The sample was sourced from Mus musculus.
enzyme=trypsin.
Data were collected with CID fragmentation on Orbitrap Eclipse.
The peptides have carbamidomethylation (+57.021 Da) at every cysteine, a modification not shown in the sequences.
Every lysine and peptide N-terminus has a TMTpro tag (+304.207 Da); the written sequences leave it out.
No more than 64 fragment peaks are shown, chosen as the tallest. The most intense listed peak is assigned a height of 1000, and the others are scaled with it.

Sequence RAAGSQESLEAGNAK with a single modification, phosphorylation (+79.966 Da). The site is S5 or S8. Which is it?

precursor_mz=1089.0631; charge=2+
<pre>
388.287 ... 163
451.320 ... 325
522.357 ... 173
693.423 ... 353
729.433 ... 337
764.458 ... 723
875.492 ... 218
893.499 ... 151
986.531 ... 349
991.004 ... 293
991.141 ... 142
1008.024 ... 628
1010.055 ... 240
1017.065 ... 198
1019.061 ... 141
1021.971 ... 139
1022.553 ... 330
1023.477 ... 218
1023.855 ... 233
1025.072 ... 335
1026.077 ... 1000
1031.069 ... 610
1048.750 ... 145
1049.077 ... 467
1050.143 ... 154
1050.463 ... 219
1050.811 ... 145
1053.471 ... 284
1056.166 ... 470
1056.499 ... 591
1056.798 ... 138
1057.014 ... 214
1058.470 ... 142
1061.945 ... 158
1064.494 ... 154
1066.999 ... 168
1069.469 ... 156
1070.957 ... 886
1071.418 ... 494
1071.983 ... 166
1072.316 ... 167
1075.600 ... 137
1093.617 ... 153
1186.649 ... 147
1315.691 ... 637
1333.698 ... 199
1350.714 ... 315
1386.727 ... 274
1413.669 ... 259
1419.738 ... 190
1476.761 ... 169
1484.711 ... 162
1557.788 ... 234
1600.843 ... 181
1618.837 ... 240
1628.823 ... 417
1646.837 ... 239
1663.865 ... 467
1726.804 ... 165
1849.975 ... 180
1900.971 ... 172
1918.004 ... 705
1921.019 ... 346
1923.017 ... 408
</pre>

The modification sits at S5, so the peptide is RAAGS[Phospho]QESLEAGNAK. Fits S5, not S8: y8 at 1093.617 and y10 at 1350.714.

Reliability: 99%
Labelled peaks:
ion	m/z
y5	764.458
b10-H3PO4	1315.691
b14-H3PO4	1628.823
y4	693.423
b7-H3PO4	986.531
b5-H3PO4	729.433
y1	451.320
y10	1350.714
b11-H3PO4	1386.727
b10	1413.669
y14-H3PO4	1618.837
b13-H3PO4	1557.788
y6-H2O	875.492
y10-NH3	1333.698
y11-H3PO4	1419.738
y2	522.357
y12-H3PO4	1476.761
b14	1726.804
b11	1484.711
y8	1093.617
y6	893.499
b9-H3PO4	1186.649
y8-H2O	1075.600